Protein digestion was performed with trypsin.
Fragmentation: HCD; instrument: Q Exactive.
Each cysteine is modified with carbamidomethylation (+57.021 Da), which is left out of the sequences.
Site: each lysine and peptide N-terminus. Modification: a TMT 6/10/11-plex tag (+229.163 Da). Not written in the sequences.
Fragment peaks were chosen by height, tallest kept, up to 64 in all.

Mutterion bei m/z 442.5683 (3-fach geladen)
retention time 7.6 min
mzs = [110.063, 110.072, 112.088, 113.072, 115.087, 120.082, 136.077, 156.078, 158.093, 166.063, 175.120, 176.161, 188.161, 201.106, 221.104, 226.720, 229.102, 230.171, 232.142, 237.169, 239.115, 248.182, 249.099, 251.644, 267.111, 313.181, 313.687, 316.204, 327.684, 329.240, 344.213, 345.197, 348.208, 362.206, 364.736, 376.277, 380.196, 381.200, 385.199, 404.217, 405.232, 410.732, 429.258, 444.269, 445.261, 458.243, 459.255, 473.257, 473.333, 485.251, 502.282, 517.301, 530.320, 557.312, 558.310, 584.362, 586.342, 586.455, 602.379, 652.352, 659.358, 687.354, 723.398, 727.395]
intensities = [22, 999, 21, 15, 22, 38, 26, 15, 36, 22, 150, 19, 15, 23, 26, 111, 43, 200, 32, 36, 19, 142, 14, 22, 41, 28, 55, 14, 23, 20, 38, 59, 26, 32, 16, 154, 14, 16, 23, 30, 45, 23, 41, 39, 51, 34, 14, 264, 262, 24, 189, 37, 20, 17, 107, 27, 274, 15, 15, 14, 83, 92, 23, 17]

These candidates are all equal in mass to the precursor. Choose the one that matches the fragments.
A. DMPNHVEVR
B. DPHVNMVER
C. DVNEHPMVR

C, which is DVNEHPMVR. b and y ions matched to peaks: 5 for A, 2 for B and 8 for C.

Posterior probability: 99%
Fragment ions:
110.072  immonium H
230.171  cleaved tag
502.282  y4
175.120  y1
558.310  b3
687.354  b4
659.358  a4
345.197  b1
405.232  y3
229.102  internal PM
267.111  internal EH
444.269  b2
158.093  y1-NH3
485.251  y4-NH3
201.106  internal PM-CO
251.644  y4 2+
112.088  immonium R-NH3
530.320  a3
239.115  internal EH-CO
249.099  internal EH-H2O